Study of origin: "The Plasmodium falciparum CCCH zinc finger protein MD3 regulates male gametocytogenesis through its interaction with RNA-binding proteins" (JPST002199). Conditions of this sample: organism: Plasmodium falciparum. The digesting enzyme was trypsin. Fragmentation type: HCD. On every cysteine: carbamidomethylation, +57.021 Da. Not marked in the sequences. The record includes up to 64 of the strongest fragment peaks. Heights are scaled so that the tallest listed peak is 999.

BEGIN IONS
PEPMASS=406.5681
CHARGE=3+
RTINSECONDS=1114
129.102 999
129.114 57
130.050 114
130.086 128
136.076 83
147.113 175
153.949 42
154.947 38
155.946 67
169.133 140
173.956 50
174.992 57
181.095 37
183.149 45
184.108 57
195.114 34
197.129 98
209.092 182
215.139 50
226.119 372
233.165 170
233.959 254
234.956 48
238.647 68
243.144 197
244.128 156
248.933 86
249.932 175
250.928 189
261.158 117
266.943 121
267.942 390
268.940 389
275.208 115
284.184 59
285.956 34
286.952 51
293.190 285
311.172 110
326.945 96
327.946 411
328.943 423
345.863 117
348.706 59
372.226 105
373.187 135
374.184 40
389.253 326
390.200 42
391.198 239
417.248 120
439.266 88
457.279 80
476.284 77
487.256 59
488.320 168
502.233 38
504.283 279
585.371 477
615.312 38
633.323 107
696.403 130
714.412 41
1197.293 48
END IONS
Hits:
1. DKFLEPVNKK (confidence 0.99)
Mods: none | Elemental formula: C56H92N14O16 | Calculated monoisotopic mass: 1216.6816 Da | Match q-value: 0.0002
Interpreted peaks: 129.10: y1-H2O | 130.09: y1-NH3 | 147.11: y1 | 226.12: b2-H2O | 244.13: b2 | 275.21: y2 | 293.19: y5^2 | 311.17: internal PVN | 348.71: y6-H2O^2 | 372.23: y3-NH3 | 373.19: b3-H2O | 389.25: y3 | 390.20: internal FLE | 391.20: b3 | 439.27: internal PVNK | 476.28: a4 | 487.26: b4-NH3 | 488.32: y4 | 504.28: b4 | 585.37: y5 | 615.31: b5-H2O | 633.32: b5 | 696.40: y6-H2O | 714.41: y6